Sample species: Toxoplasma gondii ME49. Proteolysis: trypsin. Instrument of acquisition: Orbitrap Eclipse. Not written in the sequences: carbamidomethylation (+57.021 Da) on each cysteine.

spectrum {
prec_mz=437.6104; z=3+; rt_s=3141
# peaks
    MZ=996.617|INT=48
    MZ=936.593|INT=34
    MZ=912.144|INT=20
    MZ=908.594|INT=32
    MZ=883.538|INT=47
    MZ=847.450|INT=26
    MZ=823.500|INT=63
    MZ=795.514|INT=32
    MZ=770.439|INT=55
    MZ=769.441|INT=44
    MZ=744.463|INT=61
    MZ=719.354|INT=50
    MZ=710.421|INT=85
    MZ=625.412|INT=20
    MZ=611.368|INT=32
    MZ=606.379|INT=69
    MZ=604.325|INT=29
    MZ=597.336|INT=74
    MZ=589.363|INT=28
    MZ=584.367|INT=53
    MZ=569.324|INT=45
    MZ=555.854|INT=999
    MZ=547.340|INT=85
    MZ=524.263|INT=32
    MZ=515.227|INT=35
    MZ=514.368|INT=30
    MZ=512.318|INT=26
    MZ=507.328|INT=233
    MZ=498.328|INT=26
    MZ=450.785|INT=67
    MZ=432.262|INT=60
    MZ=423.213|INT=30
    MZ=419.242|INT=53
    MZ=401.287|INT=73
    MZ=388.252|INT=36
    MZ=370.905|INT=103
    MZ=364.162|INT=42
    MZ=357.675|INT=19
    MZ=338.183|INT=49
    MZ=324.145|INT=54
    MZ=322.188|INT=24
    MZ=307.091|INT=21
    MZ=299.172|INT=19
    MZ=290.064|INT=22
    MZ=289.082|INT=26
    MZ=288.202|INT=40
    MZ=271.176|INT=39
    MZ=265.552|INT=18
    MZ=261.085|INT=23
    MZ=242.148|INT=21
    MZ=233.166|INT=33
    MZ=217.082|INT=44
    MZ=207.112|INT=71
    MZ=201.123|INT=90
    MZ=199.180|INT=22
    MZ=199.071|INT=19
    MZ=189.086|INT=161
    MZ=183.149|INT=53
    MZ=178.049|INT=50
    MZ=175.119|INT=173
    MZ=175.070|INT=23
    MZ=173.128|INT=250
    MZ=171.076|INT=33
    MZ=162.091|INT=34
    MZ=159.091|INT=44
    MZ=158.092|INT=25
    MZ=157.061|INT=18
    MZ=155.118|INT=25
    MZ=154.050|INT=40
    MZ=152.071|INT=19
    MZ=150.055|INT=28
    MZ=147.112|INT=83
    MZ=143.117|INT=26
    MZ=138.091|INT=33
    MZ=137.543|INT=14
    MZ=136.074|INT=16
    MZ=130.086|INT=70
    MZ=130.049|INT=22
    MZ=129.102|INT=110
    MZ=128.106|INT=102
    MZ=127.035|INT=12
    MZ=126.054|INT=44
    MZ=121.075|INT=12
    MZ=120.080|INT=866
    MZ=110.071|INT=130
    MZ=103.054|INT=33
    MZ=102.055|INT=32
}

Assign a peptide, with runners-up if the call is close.
VTPIRTEIIIR
ID confidence: confident

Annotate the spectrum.
imm. E at 102.055; y1-NH3 at 158.092; a2 at 173.128; y1 at 175.119; b2 at 201.123; y2-NH3 at 271.176; y2 at 288.202; y9 3+ at 370.905; y3 at 401.287; y7 2+ at 450.785; y8-H2O 2+ at 498.328; y8 2+ at 507.328; b9 2+ at 512.318; y4 at 514.368; y9-NH3 2+ at 547.340; y9 2+ at 555.854; int(PIRTE) at 597.336; y10 2+ at 606.379; y5-H2O at 625.412; int(PIRTEI) at 710.421; y6 at 744.463; y7-NH3 at 883.538; y8-NH3 at 996.617